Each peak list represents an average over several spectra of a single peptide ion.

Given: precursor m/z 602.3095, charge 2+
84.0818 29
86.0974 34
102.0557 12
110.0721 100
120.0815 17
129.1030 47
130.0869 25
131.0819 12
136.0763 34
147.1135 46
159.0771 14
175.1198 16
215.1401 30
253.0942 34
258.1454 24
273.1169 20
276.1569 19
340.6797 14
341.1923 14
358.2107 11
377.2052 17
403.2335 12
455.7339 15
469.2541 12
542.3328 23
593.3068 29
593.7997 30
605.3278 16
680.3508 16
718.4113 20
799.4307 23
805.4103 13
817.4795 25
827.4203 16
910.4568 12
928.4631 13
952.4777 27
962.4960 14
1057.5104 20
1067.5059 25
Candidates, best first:
  PSRQPNFTEK - firm
Modifications: none
Molecular formula: C52H82N16O17
Calculated monoisotopic mass: 1202.6044 Da
Share of listed intensity explained: 48%
Source protein: Pyruvate dehydrogenase E1 component (aceE, P0AFG8)
Order not shown by the fragments: P1-R3, P5-N6
Fragment matches: 84.0818 -> Imm-K-17, 102.0557 -> Imm-E, 120.0815 -> Imm-F, 129.1030 -> y1-18, 130.0869 -> y1-17, 147.1135 -> y1, 258.1454 -> y2-18, 276.1569 -> y2, 340.6797 -> b6(2+), 341.1923 -> b3, 377.2052 -> y3, 455.7339 -> b8-18(2+), 469.2541 -> b4, 593.3068 -> precursor-18(2+), 593.7997 -> precursor-17(2+), 680.3508 -> b6, 799.4307 -> a7, 827.4203 -> b7, 910.4568 -> b8-18, 928.4631 -> b8, 1057.5104 -> b9

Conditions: Organism: Escherichia coli. The technique used to fragment the peptides was HCD.